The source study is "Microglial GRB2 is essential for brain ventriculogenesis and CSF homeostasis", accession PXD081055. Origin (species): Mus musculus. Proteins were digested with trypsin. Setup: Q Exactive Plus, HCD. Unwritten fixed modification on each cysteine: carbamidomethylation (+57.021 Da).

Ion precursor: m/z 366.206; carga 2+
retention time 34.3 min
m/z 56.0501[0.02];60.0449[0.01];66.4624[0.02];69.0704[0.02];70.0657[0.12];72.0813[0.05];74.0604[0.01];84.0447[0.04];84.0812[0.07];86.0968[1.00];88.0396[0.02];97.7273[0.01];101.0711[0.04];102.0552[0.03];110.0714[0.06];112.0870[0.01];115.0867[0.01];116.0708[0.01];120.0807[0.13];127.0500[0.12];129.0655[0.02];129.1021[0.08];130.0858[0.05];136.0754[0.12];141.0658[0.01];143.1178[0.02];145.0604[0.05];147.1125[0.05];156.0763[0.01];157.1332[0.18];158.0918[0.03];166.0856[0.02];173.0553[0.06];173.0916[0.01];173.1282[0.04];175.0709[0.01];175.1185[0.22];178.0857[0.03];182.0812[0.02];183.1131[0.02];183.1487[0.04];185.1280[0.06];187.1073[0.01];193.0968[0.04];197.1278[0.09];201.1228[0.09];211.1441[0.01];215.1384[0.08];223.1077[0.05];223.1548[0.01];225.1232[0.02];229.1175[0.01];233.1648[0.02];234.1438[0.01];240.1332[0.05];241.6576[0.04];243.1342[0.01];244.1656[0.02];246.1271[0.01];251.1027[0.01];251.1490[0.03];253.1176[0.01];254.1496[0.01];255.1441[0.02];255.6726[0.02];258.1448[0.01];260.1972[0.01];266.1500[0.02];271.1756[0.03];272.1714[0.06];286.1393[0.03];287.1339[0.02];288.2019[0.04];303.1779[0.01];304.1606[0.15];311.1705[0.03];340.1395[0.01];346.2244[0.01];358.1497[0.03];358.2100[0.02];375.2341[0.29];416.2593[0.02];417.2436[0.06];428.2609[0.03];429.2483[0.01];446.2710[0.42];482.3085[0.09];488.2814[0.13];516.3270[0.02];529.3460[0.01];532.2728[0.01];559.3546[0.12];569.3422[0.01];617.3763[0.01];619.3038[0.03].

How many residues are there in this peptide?
The peptide has 7 residues.

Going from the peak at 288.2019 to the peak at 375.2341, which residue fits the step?
The gap is 87.0322, which matches serine (S), residue mass 87.0320.

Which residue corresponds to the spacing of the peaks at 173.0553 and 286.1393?
Spacing 113.0840 -> leucine or isoleucine (L/I), residue mass 113.0841.

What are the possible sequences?
GDLASIR
Confidence: confident

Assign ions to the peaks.
60.0449 is imm(S); 86.0968 is imm(L/I); 88.0396 is imm(D); 112.0870 is imm(R-NH3); 145.0604 is a2; 157.1332 is internal LA-CO; 158.0918 is y1-NH3; 173.0553 is b2; 173.1282 is internal SI-CO; 175.1185 is y1; 183.1131 is internal SI-H2O; 185.1280 is internal LA; 201.1228 is internal SI; 229.1175 is internal DL; 258.1448 is a3; 271.1756 is y2-NH3; 286.1393 is b3; 288.2019 is y2; 358.2100 is y3-NH3; 375.2341 is y3; 428.2609 is y4-H2O; 429.2483 is y4-NH3; 446.2710 is y4; 559.3546 is y5

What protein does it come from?
Fatty acid synthase (Fasn, P19096), residues 1532 to 1538.